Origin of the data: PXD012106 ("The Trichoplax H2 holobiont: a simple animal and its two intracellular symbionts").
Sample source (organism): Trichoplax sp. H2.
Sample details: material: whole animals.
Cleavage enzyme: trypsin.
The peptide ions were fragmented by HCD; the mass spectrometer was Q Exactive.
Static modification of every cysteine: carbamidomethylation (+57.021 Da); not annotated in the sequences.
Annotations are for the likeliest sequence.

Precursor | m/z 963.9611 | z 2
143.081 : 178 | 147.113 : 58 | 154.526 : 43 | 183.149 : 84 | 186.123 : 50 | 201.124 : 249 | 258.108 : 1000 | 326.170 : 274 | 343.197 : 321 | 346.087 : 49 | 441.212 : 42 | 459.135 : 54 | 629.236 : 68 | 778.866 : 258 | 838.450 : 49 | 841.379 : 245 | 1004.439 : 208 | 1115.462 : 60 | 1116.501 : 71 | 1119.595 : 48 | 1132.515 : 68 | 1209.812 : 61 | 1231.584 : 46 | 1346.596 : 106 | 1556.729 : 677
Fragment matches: 147.113 y1 +K; 441.212 y3 +YM; 841.379 y7; 1004.439 y8 +Y; 1346.596 y11 +DVQ; 1556.729 y13 +PL; 778.866 y13 2+; 143.081 b2 +AA; 258.108 b3 +D; 1115.462 y9-NH3; 326.170 internal DIP
Best candidate: AADIPLDVQYGDLDYMK - 99%
Mods: none
Monoisotopic mass: 1925.9081 Da
Matched intensity: 71%
Source protein: P-type domain-containing protein (TRIADDRAFT_25103, B3RWC4)
Position in protein: 1259-1275
Residues the ladder does not order: P5-L6, D7-Q9, G11-D14, Y15-M16